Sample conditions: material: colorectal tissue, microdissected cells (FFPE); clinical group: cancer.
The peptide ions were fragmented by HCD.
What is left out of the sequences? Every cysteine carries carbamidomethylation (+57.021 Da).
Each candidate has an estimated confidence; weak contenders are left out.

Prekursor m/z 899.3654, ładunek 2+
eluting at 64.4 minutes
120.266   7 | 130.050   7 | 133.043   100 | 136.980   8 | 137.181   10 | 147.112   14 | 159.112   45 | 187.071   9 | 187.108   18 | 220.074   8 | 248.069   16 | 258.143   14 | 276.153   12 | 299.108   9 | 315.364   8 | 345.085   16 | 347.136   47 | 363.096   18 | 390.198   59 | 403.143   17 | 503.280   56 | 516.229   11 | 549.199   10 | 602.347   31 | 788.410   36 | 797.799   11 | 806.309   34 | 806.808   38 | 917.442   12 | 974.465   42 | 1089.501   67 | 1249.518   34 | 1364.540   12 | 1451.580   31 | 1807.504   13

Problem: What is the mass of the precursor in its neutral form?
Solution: The calculation (m/z − 1.00728) × 2 returns 1796.716 Da.

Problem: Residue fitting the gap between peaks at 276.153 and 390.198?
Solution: The distance between the peaks is 114.045, which fits the residue mass of asparagine (N), 114.043.

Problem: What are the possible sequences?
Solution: SVCSDCN[+0.9840]GEGEVINEK [high]

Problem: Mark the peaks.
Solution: 133.04 is imm C(cam) | 147.11 is y1 | 159.11 is a2 | 187.07 is int. GE | 187.11 is b2 | 220.07 is int. CS-CO | 248.07 is int. CS | 258.14 is y2-H2O | 276.15 is y2 | 345.09 is int. CSD-H2O | 347.14 is b3 | 363.10 is int. CSD | 390.20 is y3 | 503.28 is y4 | 549.20 is b5 | 602.35 is y5 | 788.41 is y7 | 797.80 is y14-NH3(2+) | 806.31 is y14(2+) | 806.81 is y14(2+) M+1 | 917.44 is y8 | 974.47 is y9 | 1089.50 is y10 | 1249.52 is y11 | 1364.54 is y12 | 1451.58 is y13

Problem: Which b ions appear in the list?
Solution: b2, b3 and b5.

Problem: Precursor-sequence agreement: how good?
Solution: That is an error of -1.7 ppm, since the calculated m/z is 899.3669.

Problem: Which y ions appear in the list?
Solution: y1, y2, y3, y4, y5, y7, y8, y9, y10, y11, y12, y13 and y14.